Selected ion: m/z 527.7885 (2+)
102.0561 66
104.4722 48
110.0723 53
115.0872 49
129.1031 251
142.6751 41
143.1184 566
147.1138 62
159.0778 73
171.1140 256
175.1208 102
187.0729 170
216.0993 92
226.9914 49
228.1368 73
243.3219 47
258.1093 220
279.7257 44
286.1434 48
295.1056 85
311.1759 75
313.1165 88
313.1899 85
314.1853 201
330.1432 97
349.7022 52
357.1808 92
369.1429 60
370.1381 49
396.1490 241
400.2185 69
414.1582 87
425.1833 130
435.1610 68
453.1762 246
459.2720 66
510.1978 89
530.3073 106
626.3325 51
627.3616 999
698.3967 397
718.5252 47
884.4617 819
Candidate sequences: {"AVGEAPAAAAAR": 0.99}
Modified residues: none; Error: +5.4 ppm; Intensity explained: 66%; Observed mass: 1053.562 Da
Ion assignments: 627.3616 is y7; 884.4617 is y10; 143.1184 is a2; 698.3967 is y8; 171.1140 is b2; 258.1093 is int(GEA); 314.1853 is y7++; 187.0729 is int(GE); 530.3073 is y6; 175.1208 is y1; 357.1808 is b4; 311.1759 is int(APAA); 228.1368 is b3; 159.0778 is int(GE-CO); 102.0561 is imm. E; 459.2720 is y5; 349.7022 is y8++; 286.1434 is int(VGE)

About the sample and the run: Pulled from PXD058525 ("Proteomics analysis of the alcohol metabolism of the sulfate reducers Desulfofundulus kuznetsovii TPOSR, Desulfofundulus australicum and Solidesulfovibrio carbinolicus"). The sample: material: cells; genotype: wild type; treatment: electron donor: methanol; dose: 20 mM; medium: sulfate basal medium with cobalt and vitamin B12; time: mid-exponential phase. The protein sample was treated with trypsin for digestion. Instrument and fragmentation method: Orbitrap Exploris 480, HCD.